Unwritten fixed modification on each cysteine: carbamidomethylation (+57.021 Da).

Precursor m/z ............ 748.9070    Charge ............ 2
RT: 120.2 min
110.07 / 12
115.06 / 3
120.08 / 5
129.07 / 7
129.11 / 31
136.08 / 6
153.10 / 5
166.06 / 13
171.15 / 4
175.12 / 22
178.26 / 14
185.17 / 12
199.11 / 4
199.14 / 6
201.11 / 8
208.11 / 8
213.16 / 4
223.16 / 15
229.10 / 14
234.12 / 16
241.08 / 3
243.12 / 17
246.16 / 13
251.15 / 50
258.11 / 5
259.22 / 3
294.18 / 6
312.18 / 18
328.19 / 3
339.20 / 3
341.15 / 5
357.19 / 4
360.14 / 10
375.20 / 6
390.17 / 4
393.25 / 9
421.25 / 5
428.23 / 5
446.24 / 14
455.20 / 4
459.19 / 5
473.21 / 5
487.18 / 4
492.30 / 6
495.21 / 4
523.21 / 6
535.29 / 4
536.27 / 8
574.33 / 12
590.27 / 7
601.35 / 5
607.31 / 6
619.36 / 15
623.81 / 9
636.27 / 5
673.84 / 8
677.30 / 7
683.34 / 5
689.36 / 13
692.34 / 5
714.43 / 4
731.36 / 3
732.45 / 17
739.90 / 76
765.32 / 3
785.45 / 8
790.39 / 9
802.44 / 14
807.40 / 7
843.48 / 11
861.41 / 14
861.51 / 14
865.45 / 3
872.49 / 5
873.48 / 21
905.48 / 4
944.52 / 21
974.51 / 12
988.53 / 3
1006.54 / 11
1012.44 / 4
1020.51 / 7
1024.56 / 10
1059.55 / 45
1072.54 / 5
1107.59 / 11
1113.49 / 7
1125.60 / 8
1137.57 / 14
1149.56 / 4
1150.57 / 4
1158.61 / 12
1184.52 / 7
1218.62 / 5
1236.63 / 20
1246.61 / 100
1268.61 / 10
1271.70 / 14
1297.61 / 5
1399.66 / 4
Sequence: QPLVDAALDQTVAR
Certainty: 99%
Alternative assignments: none
Modified residues: none
Formula: C64H109N19O22
Matched intensity: 28%
Bond coverage: 10 of 13
Residues the ladder does not order: Q1-P2, Q10-V12
Assigned peaks: y1 at 175.12; b2-H2O at 208.11; y2 at 246.16; internal DAA at 258.11; internal LVD at 328.19; b3 at 339.20; b4-NH3 at 421.25; b5-H2O at 535.29; b5-NH3 at 536.27; y5 at 574.33; b6-NH3 at 607.31; y6 at 689.36; precursor-H2O++ at 739.90; y7 at 802.44; y8 at 873.48; b9-H2O at 905.48; y9 at 944.52; y10 at 1059.55; y11 at 1158.61; y12 at 1271.70

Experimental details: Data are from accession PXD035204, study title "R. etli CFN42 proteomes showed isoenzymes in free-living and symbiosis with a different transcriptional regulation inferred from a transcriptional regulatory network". Sample: Rhizobium etli CFN 42. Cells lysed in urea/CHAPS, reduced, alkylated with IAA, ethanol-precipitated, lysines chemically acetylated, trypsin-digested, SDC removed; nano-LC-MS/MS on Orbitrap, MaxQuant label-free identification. Sample conditions: strain: CFN42; material: free-living cells; setting: free-living culture; time: 6 h growth; medium: minimal medium with ammonium chloride and succinate. Peptides were generated by digestion with trypsin. MS instrument: LTQ | fragmentation: HCD.